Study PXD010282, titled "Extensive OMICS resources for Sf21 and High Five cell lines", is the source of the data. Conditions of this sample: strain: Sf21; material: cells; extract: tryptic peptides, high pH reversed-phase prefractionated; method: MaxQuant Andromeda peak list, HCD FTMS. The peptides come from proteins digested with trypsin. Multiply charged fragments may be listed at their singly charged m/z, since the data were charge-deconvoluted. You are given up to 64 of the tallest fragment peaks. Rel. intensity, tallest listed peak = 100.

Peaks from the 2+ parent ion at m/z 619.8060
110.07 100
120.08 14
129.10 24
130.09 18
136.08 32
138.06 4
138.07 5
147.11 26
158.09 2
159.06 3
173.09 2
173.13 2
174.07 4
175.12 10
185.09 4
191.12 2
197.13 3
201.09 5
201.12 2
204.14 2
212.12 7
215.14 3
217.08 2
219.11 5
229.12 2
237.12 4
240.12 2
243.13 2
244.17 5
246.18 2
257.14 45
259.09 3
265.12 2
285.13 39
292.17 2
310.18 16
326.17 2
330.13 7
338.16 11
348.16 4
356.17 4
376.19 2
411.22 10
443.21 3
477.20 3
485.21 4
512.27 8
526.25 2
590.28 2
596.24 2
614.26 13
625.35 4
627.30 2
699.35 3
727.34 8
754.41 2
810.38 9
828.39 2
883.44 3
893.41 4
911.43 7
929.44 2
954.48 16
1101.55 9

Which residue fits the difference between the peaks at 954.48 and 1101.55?
The two peaks differ by 147.07; this matches phenylalanine (F), residue mass 147.07.

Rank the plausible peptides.
- HFAEELTTYK (confidence 99%)

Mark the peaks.
110.07 is Imm-H | 257.14 is a_2 | 285.13 is b_2 | 136.08 is Imm-Y | 147.11 is y_1 | 129.10 is y_1-H2O | 130.09 is y_1-NH3 | 310.18 is y_2 | 954.48 is y_8 | 120.08 is Imm-F | 614.26 is b_5 | 338.16 is b_3-H2O | 411.22 is y_3 | 1101.55 is y_9 | 810.38 is b_7-H2O | 727.34 is b_6 | 512.27 is y_4 | 911.43 is b_8-H2O | 330.13 is internal-AEE | 219.11 is internal-FA | 201.09 is internal-AE | 237.12 is internal-TY-CO | 625.35 is y_5 | 356.17 is b_3 | 485.21 is b_4 | 348.16 is internal-FAE | 443.21 is internal-AEEL | 197.13 is internal-LT-H2O | 883.44 is y_7 | 699.35 is a_6 | 215.14 is internal-LT | 259.09 is internal-EE | 477.20 is internal-FAEE | 828.39 is b_7 | 292.17 is y_2-H2O | 754.41 is y_6 | 243.13 is internal-EL | 173.09 is internal-AE-CO | 929.44 is b_8 | 596.24 is b_5-H2O | 265.12 is internal-TY | 191.12 is internal-FA-CO

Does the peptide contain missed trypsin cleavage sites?
It has none.